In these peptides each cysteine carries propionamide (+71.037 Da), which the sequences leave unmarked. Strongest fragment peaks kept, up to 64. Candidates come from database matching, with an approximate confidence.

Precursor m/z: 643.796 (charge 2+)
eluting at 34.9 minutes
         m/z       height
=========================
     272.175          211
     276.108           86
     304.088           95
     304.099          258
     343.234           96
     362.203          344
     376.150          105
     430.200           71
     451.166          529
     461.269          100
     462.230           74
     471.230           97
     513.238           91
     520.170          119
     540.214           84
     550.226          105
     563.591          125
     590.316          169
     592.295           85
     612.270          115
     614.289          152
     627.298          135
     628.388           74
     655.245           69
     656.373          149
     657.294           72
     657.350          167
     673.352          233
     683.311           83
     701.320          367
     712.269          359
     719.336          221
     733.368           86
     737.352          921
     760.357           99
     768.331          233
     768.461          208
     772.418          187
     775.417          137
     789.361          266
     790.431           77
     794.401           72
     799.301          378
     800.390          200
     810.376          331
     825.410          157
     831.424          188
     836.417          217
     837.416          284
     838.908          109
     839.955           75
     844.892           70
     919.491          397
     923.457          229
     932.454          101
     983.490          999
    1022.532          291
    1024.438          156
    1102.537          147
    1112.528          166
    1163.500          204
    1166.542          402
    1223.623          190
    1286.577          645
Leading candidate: CEFVM(+15.99)EVTNK - very strong
Mods: oxidation on M5; Molecular formula: C54H87N13O19S2; Explained intensity: 41%; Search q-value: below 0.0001; Neutral mass: 1285.577 Da; Stretches of unproven order: T8-K10
Assigned peaks: 983.490 = y8; 737.352 = y6; 1286.577 = p; 451.166 = b3; 919.491 = y8-CH4SO; 362.203 = y3; 304.099 = b2; 673.352 = y6-CH4SO; 719.336 = y6-H2O; 836.417 = y7; 772.418 = y7-CH4SO; 590.316 = y5; 1112.528 = y9; 550.226 = b4; 461.269 = y4

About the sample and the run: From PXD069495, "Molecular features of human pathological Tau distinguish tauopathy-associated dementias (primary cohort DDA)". The sample originates from Homo sapiens. Sample details: material: cerebral cortex; clinical group: Alzheimer disease; extract: sarkosyl-insoluble fraction. The digest was prepared with trypsin. The spectra were recorded on timsTOF Pro.